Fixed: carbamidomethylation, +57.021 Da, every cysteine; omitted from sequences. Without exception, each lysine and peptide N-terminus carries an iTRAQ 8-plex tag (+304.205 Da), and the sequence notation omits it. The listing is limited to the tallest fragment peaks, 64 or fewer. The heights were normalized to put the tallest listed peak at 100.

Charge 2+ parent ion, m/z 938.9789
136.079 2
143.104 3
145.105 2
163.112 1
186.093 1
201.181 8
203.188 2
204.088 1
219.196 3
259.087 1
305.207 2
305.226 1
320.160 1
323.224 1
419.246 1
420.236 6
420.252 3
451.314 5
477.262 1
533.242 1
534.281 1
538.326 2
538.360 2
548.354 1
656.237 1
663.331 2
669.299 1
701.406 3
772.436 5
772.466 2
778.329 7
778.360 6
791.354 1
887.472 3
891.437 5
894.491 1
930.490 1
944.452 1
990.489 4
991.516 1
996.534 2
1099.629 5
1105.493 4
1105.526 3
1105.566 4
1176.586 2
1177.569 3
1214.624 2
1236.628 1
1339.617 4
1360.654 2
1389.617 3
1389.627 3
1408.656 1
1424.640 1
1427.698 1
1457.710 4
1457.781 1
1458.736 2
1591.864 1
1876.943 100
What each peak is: 778.36: b5, 420.24: b1, 891.44: b6, 772.44: y4, 1099.63: y7, 451.31: y1, 1339.62: b10, 990.49: b7, 701.41: y3, 887.47: y5, 1105.53: b8, 538.36: y2, 136.08: immonium Y, 663.33: b4, 1176.59: b9, 1408.66: b11-H2O, 930.49: prec-NH3++, 477.26: b2, 534.28: b3
Rank 1: N[Deamidated]GGEDLVDAYSK
Match probability: 98%
Also possible: none found
PTMs: deamidation on N1
Elemental formula: C67[13C]14H129N19[15N]2O29
Calculated mass: 1875.9675 Da
Precursor error: -12.9 ppm
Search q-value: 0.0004
Protein match: Putative serine protease (DS421_19g670170, A0A6B9VEQ8)
Position in protein: 293-304
Species: Arachis hypogaea
Neutral mass: 1875.943 Da

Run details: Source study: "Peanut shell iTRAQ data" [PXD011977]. The specimen is from Arachis hypogaea. Recorded for this sample: run type: fraction series; material: shell; extract: high-pH reversed-phase peptide fraction; itraq channels: mixed treatment conditions. Proteins were proteolysed with trypsin. Mass spectrometer used: TripleTOF 5600.